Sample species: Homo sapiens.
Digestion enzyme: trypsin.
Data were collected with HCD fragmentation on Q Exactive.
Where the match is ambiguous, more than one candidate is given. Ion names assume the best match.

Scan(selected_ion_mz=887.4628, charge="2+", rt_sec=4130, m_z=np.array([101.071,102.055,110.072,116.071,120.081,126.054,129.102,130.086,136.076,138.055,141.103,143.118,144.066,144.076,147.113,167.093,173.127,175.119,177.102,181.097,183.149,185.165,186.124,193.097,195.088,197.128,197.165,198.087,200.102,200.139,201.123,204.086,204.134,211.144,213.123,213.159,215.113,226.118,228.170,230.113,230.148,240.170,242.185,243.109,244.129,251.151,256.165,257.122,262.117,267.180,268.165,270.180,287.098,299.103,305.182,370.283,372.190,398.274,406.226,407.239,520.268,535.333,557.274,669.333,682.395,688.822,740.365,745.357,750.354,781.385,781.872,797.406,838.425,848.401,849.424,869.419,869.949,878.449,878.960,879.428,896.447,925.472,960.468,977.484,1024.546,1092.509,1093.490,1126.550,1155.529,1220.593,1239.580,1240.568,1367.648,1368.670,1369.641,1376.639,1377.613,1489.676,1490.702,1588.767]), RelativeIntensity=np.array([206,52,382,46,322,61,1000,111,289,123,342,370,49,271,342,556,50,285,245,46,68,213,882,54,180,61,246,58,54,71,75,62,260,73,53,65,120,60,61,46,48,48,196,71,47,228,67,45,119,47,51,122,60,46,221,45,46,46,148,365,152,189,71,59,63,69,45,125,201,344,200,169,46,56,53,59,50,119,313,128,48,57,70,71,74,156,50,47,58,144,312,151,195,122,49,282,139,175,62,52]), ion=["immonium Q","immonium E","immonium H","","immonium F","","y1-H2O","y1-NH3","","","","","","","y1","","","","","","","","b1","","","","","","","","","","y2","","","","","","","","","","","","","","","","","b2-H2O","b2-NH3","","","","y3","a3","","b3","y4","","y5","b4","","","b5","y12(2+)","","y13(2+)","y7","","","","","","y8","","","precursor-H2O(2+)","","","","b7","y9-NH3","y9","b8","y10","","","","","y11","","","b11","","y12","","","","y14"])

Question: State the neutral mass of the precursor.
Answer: A neutral mass of 1772.911 Da follows from (m/z − 1.00728) × 2.

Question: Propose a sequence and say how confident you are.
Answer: [Carbamidomethyl]-KVLHFDQVTENTTGK - 0.85

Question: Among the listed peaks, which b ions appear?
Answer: b1, b3, b4, b5, b7, b8 and b11.

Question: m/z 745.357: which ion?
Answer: m/z 745.357 corresponds to y13(2+), i.e. the last 13 residues (LHFDQVTENTTGK), charge 2+.